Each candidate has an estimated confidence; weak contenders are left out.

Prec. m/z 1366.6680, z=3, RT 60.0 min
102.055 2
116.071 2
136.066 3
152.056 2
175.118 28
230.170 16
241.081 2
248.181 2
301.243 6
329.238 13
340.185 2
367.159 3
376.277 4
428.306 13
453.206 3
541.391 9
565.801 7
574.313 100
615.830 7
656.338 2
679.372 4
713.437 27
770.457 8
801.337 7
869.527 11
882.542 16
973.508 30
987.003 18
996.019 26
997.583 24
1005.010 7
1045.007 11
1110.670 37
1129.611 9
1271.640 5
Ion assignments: y1 175.118, y3 453.206, y5 679.372, y10++ 574.313, y19++ 1045.007, b1 329.238, b2 428.306, b3 541.391, b5 713.437, b6 770.457, b7 869.527, b8 997.583, b9 1110.670, y10-H2O 1129.611, y10-NH3++ 565.801, y11-H3PO4++ 615.830, y19-H3PO4++ 996.019, a1 301.243, internal PPGD 367.159, cleaved tag 230.170
Candidate peptides:
* [+229.1629]-VVLGDGVQLPPGDYSTT[+79.9663]PGGTLFSTT[+79.9663]PGGTRIIYDR with an M+1 precursor (prob. 0.55)
* [+229.1629]-VVLGDGVQLPPGDYS[+79.9663]TTPGGTLFSTT[+79.9663]PGGTRIIYDR with an M+1 precursor (prob. 0.10)
* [+229.1629]-VVLGDGVQLPPGDY[+79.9663]STTPGGTLFSTT[+79.9663]PGGTRIIYDR with an M+1 precursor (prob. 0.05)
* anything else (prob. 0.30)
The site of the modification is ambiguous.
Precursor neutral mass: 4096.982 Da (M+1 peak)

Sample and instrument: Sample from Homo sapiens. Experimental condition: strain: NCI-H1155; material: cells; health: lung cancer cell line; dose: 1 µM; time: 3 h; extract: IMAC phosphopeptide enrichment; tmt channels: DMSO vehicle, foretinib, cabozantinib (duplicates each). The sample was digested using trypsin. MS instrument: Q Exactive.